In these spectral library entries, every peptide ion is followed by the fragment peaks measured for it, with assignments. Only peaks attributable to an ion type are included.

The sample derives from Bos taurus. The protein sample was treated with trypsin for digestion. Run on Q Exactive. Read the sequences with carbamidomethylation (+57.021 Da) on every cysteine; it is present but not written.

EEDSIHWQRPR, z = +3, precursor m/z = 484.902
(102.055,245) = a1
(110.071,939) = imm H
(175.118,201) = y1
(241.081,277) = b2-H2O
(272.171,171) = y2
(356.108,79) = b3-H2O
(371.708,477) = y5^2
(431.725,239) = y6-NH3^2
(440.237,1000) = y6^2
(496.778,179) = y7^2
(539.303,183) = y4-NH3
(540.295,387) = y8^2
(597.806,424) = y9^2
(725.379,292) = y5-NH3
(742.408,200) = y5
Estimated probability: 99%